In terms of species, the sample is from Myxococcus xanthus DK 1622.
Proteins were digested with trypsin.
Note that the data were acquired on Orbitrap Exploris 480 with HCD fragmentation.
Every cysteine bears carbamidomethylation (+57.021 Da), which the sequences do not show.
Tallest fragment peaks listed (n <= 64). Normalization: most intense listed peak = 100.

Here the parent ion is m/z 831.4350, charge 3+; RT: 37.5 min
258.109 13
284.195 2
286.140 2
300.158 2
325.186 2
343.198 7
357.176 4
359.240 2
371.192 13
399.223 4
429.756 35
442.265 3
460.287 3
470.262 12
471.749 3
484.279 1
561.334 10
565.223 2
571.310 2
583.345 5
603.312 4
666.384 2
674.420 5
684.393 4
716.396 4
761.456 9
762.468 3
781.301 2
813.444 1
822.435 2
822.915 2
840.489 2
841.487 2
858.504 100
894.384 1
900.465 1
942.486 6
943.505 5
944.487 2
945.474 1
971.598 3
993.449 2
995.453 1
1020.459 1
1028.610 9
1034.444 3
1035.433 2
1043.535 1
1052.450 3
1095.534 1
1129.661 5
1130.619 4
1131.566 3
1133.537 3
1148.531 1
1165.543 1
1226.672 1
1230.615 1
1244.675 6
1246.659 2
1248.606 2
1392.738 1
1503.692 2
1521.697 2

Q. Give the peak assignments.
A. y3 +ALR = 359.240, y4 +T = 460.287, y5 +T = 561.334, y6 +I = 674.420, y7 +S = 761.456, y8 +P = 858.504, y8(2+) = 429.756, y10 +GL = 1028.610, y11 +T = 1129.661, y12 +D = 1244.675, b3 +ADA = 258.109, b4 +I = 371.192, b5 +V = 470.262, b6 +L = 583.345, b7 +T = 684.393, b9 +DT = 900.465, b12 +SNF = 1248.606, b15 +DTG = 1521.697, y8-H2O = 840.489, y12-H2O = 1226.672, b7-H2O = 666.384, b15-H2O = 1503.692, a4 = 343.198, a5 = 442.265, internal AIV = 284.195, internal DAI = 300.158, internal DAIV = 399.223, internal PSITTA = 571.310

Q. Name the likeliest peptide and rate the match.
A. ADAIVLTDTSNFDTGLPSITTALR (prob. 99%)